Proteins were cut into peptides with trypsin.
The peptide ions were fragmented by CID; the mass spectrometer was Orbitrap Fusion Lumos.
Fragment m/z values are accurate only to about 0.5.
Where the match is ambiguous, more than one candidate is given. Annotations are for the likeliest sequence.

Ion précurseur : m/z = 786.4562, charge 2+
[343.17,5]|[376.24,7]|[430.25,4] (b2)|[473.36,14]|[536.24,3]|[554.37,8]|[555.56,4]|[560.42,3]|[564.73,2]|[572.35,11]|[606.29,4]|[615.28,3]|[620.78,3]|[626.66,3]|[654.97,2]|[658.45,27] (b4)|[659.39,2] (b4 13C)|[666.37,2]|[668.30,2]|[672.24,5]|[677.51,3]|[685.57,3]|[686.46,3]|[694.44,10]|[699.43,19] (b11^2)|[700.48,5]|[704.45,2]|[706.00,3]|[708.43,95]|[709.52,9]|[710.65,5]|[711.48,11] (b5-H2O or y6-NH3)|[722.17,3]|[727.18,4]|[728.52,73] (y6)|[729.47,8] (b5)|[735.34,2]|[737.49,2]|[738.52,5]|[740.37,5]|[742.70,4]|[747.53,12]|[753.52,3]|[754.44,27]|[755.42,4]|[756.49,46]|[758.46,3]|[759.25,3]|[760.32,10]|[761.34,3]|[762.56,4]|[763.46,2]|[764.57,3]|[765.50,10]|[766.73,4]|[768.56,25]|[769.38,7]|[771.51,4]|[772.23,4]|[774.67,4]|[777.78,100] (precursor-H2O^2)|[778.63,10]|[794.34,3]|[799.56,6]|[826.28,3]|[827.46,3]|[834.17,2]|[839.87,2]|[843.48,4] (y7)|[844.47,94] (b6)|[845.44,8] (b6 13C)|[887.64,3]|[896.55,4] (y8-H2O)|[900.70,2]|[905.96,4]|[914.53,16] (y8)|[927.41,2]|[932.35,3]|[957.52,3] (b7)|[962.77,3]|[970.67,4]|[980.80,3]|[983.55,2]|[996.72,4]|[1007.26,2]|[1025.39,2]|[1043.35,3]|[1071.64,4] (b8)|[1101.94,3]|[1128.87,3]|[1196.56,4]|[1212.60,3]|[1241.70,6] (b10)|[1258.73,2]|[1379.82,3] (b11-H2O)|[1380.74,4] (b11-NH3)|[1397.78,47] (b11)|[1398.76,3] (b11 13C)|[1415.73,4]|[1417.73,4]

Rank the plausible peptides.
[TMT6plex]-LSVEADINGLRR
Confidence in the match: firm